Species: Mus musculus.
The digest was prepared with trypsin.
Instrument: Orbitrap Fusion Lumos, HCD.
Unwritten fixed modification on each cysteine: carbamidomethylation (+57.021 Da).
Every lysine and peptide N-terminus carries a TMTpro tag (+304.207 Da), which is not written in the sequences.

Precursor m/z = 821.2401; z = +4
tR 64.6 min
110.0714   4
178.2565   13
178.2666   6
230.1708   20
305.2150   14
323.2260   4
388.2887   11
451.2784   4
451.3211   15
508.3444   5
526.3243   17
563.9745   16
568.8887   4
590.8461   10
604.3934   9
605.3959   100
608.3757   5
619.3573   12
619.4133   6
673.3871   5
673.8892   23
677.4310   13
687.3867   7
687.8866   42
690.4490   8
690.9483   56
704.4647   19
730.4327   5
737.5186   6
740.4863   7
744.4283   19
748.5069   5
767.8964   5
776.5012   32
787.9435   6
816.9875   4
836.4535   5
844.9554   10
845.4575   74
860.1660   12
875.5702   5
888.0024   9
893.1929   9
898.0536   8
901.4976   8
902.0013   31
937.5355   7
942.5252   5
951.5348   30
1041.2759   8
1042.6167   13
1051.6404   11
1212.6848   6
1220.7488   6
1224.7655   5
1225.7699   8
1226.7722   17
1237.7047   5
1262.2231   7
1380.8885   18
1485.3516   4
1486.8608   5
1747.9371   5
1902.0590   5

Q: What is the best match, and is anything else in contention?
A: {"KAQDEGHLSDIVPFKVPGK": "99%"}

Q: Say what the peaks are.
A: H immonium at 110.0714; cleaved tag at 305.2150; y(1) at 451.3211; y(2) at 508.3444; b(4)++ at 526.3243; b(10)+++ at 563.9745; y(5)++ at 568.8887; b(5)++ at 590.8461; y(3) at 605.3959; b(6)++ at 619.3573; int(PFK) at 677.4310; b(7)++ at 687.8866; y(7)++ at 690.9483; y(4) at 704.4647; b(1) at 737.5186; y(8)++ at 740.4863; b(8)++ at 744.4283; int(VPFK) at 776.5012; b(9)++ at 787.9435; precursor-NH3++++ at 816.9875; b(10)-H2O++ at 836.4535; b(10)++ at 845.4575; b(15)+++ at 860.1660; b(16)+++ at 893.1929; y(11)++ at 898.0536; b(11)++ at 902.0013; b(12)-H2O++ at 942.5252; b(12)++ at 951.5348; b(4) at 1051.6404; b(6) at 1237.7047; y(7) at 1380.8885; b(12) at 1902.0590

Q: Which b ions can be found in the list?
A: b1, b4, b5, b6, b7, b8, b9, b10, b11, b12, b15 and b16.

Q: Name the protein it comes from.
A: Trifunctional enzyme subunit beta, mitochondrial (Hadhb, Q99JY0), residues 255 to 273.